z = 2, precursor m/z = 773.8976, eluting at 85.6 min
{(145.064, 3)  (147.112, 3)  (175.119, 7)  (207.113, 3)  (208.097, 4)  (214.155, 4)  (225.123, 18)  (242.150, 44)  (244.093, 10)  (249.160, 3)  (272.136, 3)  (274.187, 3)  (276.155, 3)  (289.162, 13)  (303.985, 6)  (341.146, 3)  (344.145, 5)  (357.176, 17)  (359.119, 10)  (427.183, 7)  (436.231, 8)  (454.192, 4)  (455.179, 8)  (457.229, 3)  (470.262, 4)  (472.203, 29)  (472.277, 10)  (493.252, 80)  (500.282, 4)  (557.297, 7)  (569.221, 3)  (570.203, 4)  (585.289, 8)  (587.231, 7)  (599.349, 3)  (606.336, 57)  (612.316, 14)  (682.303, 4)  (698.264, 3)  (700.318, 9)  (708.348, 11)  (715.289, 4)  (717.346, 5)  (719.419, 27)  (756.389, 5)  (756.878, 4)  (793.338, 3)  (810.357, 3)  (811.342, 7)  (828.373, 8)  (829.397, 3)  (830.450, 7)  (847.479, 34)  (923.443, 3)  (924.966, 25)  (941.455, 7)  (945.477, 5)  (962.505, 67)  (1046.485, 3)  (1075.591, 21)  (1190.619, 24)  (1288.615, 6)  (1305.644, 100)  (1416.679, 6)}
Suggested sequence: IQDDIDQIIGFNR (confidence 99%)
Mods: none | Chemical formula: C67H107N19O23 | Error: +1.2 ppm | Explained intensity: 82% | Bonds covered: 11 of 12 | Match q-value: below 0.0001 | Neutral mass: 1545.781 Da | Order not shown by the fragments: I1-Q2
Annotation: y1 at 175.119 | y2 at 289.162 | y3 at 436.231 | y4 at 493.252 | y5 at 606.336 | y6 at 719.419 | y7 at 847.479 | y8 at 962.505 | y9 at 1075.591 | y10 at 1190.619 | y11 at 1305.644 | b2 at 242.150 | b3 at 357.176 | b4 at 472.203 | b5 at 585.289 | b6 at 700.318 | b7 at 828.373 | b8 at 941.455 | y2-NH3 at 272.136 | y7-NH3 at 830.450 | y8-NH3 at 945.477 | y11-NH3 at 1288.615 | y12-NH3 at 1416.679 | y12-H2O 2+ at 708.348 | b2-NH3 at 225.123 | b4-H2O at 454.192 | b4-NH3 at 455.179 | b6-H2O at 682.303 | b7-H2O at 810.357 | b7-NH3 at 811.342 | b8-H2O at 923.443 | a2 at 214.155 | internal QD at 244.093 | internal DDI at 344.145 | internal QDD at 359.119 | internal IDQI at 470.262

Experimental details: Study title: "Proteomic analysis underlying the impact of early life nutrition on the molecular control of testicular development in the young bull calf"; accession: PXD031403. The biological source of the sample is Bos taurus. Sample details: material: testes parenchyma. The protease here was trypsin. Data were collected with HCD fragmentation on Q Exactive.